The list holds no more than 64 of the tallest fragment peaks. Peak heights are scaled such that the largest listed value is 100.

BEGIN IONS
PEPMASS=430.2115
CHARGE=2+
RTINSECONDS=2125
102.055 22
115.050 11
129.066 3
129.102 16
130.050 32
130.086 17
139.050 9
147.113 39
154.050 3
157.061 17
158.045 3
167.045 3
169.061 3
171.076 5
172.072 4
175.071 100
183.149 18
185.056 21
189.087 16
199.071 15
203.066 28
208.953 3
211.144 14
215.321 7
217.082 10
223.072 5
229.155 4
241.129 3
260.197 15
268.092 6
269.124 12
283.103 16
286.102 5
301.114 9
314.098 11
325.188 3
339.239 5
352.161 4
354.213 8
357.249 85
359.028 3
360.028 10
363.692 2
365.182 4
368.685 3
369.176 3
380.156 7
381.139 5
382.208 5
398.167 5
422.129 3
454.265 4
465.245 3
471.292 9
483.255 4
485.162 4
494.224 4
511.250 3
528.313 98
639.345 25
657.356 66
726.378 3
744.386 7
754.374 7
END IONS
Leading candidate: DSEGNPLK
Est. probability: 98%
Modifications: none
Calculated monoisotopic mass: 858.4083 Da
Bond coverage: 7 of 7
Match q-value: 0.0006
Order not shown by the fragments: none
Peak identities: 102.055 is imm. E; 129.102 is y1-H2O; 130.086 is y1-NH3; 147.113 is y1; 172.072 is GN internal; 175.071 is a2; 183.149 is PL-CO internal; 185.056 is b2-H2O; 189.087 is SE-CO internal; 199.071 is SE-H2O internal; 203.066 is b2; 211.144 is PL internal; 217.082 is SE internal; 260.197 is y2; 269.124 is GNP internal; 283.103 is EGN-H2O internal; 301.114 is EGN internal; 314.098 is b3-H2O; 325.188 is NPL internal; 339.239 is y3-H2O; 357.249 is y3; 363.692 is y7-H2O(2+); 382.208 is GNPL internal; 398.167 is EGNP internal; 454.265 is y4-NH3; 471.292 is y4; 485.162 is b5-H2O; 528.313 is y5; 639.345 is y6-H2O; 657.356 is y6; 726.378 is y7-H2O; 744.386 is y7

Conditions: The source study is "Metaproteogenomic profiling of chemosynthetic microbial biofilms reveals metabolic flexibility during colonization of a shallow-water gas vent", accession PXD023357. Conditions of this sample: organism: microbial mat metagenome (Epsilon- and Gammaproteobacteria); material: filamentous microbial biofilm; setting: shallow-water marine gas vent, about 3 m depth; extract: total protein, Laemmli buffer and urea, in-gel trypsin digest; method: label-free nanoLC-MS/MS, C18, Q Exactive HF, data-dependent acquisition. The peptides come from proteins digested with trypsin.